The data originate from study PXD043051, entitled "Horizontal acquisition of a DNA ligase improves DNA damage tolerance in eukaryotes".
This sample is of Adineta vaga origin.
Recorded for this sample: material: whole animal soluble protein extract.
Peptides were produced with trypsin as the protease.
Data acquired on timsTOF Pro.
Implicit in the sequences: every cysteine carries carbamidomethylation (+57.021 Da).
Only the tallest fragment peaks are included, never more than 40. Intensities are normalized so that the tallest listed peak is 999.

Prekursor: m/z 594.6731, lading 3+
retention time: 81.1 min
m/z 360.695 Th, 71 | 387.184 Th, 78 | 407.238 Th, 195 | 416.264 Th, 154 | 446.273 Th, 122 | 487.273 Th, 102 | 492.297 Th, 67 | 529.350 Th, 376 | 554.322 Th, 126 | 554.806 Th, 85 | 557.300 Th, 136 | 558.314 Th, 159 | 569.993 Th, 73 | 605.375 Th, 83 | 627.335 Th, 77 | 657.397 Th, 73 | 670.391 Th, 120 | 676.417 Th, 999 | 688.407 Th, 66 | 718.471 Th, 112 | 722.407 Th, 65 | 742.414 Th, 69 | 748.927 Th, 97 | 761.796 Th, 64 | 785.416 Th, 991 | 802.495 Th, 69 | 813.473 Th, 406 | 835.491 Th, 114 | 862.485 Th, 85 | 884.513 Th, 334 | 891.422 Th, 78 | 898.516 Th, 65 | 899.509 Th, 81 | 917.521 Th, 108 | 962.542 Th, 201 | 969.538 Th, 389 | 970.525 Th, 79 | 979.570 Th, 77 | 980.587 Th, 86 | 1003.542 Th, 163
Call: RLTDAIDIAHFILQR
Posterior probability: 99%
Mods: none
Mass error: +1.5 ppm
Explained intensity: 62%
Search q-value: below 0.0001
Residues the ladder does not order: R1-A5, L13-R15
Explained peaks:
- y6^2+, 407.238
- y3, 416.264
- y4, 529.350
- b5, 557.300
- b11^2+, 627.335
- b6, 670.391
- y5, 676.417
- b7, 785.416
- y6, 813.473
- y7, 884.513
- b8, 898.516
- b9, 969.538